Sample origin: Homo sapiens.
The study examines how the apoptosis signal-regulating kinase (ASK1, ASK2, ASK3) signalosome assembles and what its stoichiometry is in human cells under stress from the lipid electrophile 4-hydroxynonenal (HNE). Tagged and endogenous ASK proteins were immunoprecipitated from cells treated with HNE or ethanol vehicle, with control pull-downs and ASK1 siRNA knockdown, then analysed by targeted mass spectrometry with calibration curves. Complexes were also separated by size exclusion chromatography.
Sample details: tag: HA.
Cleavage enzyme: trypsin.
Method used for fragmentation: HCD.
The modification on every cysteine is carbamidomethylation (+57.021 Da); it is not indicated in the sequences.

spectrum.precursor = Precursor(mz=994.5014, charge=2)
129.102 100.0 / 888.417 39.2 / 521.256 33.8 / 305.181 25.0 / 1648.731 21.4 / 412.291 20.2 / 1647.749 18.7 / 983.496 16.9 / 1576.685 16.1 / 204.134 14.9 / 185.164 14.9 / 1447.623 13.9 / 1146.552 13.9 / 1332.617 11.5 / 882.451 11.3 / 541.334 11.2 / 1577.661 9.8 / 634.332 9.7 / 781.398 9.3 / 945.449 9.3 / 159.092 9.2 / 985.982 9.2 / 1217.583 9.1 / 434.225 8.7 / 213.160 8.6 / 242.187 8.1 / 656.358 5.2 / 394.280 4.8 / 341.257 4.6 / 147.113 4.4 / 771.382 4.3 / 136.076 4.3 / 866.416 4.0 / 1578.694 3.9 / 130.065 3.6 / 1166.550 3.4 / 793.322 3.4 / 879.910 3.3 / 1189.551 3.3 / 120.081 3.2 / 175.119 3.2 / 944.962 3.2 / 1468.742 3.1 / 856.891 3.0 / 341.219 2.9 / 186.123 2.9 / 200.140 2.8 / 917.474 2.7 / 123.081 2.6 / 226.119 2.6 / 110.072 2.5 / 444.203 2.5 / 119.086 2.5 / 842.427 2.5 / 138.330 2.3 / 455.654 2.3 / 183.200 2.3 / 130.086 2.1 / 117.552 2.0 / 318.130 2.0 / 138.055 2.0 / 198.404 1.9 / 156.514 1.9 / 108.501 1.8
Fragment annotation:
120.081,imm(F)
129.102,y1-H2O
130.086,y1-NH3
136.076,imm(Y)
147.113,y1
185.164,a2
186.123,y2-H2O
200.140,internal KA
204.134,y2
213.160,b2
242.187,internal LK
305.181,y3
318.130,internal SET
341.257,b3
394.280,b4-H2O
412.291,b4
434.225,y4
521.256,y5
541.334,b5
634.332,y6
656.358,b6
771.382,b7
781.398,y7
842.427,b8
879.910,y16-NH3++
882.451,y8
888.417,y16++
944.962,y17++
983.496,y9
985.982,precursor-NH3++
1146.552,y10
1189.551,b11-H2O
1217.583,y11
1332.617,y12
1576.685,y14
1647.749,y15
Proposed sequence: VLKAEDDAYTTFISETGK
Confidence in the match: confident, 99%
Elemental formula: C88H138N20O32
Theoretical neutral mass: 1986.9786 Da
Bonds covered: 17 of 17
Organism: Homo sapiens
Observed mass: 1986.988 Da
Order not fixed by the main ion series: none